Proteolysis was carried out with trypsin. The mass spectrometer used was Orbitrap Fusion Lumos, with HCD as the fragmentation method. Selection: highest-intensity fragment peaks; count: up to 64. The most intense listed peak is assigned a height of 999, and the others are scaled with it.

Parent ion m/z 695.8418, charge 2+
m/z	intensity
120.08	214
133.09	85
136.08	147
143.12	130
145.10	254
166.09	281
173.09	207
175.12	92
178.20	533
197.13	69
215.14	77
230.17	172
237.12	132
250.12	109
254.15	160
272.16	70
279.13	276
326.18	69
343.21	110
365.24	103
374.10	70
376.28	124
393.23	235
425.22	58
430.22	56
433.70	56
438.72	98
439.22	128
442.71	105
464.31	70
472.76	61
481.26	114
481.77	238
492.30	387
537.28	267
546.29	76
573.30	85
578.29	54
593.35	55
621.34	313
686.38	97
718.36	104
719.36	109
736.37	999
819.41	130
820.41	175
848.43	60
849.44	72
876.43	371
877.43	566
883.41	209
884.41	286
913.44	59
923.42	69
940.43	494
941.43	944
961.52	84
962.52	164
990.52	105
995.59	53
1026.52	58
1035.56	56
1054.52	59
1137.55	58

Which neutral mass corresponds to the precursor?
A neutral mass of 1389.669 Da follows from (m/z − 1.00728) × 2.

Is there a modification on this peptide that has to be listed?
Yes. On the peptide: a TMT 6/10/11-plex tag on the N-terminus and oxidation on M5.

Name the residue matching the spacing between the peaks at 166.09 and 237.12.
Spacing 71.03 -> alanine (A), residue mass 71.04.

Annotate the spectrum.
y1 +F	166.09
y2 +A	237.12
b1 +[TMT6plex]-Y	393.23
b2 +V	492.30
b3 +E	621.34
b4 +D	736.37
b5 +M[Oxidation]	883.41
b6 +G	940.43
b4-H2O	718.36
b5-CH4SO	819.41
b6-CH4SO	876.43
a1	365.24
a2	464.31
a3	593.35
int. GLT-H2O	254.15
int. GLT	272.16
imm(F)	120.08
imm(Y)	136.08
cleaved tag	230.17

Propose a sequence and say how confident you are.
[TMT6plex]-YVEDM[Oxidation]GLTAF 99%